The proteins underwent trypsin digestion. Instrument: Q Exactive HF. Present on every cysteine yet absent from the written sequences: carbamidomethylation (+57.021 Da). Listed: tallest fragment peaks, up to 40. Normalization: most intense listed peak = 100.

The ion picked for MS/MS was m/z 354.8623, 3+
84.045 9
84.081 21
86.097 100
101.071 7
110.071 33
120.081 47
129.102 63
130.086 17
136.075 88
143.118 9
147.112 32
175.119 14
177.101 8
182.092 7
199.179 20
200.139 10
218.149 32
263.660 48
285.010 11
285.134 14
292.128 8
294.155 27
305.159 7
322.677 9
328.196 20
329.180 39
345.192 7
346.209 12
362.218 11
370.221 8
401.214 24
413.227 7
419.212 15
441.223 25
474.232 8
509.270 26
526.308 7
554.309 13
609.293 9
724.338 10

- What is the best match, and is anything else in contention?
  {"GVHFIYQAK": 0.99}

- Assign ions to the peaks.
  imm(L/I) = 86.097, imm(Y) = 136.075, a2 = 129.102, imm(F) = 120.081, y3-NH3 = 329.180, imm(H) = 110.071, y2 = 218.149, y1 = 147.112, b3 = 294.155, y4 = 509.270, b4 = 441.223, imm(K-NH3) = 84.081, y3-H2O = 328.196, y1-NH3 = 130.086, internal-HF = 285.134, b5 = 554.309, y3 = 346.209, y2-H2O = 200.139, imm(Q-NH3) = 84.045, internal-YQ = 292.128, a4 = 413.227, imm(Q) = 101.071